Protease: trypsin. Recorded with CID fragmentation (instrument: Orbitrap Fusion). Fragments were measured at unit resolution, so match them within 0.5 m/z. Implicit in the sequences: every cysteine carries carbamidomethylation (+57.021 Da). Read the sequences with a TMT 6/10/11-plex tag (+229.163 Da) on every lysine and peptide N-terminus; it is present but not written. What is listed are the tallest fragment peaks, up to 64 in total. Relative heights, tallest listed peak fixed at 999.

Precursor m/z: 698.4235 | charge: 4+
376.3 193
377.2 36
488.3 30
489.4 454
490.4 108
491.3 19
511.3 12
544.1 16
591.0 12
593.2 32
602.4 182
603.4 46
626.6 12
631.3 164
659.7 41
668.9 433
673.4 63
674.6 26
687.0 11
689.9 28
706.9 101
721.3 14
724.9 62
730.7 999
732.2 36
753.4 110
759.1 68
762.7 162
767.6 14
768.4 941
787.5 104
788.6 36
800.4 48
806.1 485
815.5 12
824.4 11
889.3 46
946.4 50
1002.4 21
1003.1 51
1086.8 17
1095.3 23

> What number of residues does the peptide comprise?
Peptide length = 19 residues.

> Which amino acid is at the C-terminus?
Lysine (K)

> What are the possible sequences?
ILHDDKAPISVENINAILK
Match probability: 99%

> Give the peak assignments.
376.3	y1
377.2	y1 iso1
489.4	y2
490.4	y2 iso1
602.4	y3
603.4	y3 iso1
631.3	b13+++
668.9	b14+++
673.4	y4
674.6	y4 iso1
706.9	b15+++
730.7	b16+++
768.4	b17+++
787.5	y5
788.6	y5 iso1
806.1	y13++
889.3	b12++
1003.1	b14++
1095.3	b16++

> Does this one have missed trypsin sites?
Yes; the enzyme missed 1, after K6.

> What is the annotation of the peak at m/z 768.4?
The ion b17+++ gives the peak at m/z 768.4; it corresponds to the first 17 residues (ILHDDKAPISVENINAI), charge 3+.

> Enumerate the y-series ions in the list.
y1, y2, y3, y4, y5 and y13.

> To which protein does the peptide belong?
60S acidic ribosomal protein P1 (PAPYR_11748, A0ABQ8U5K9), residues 15 to 33.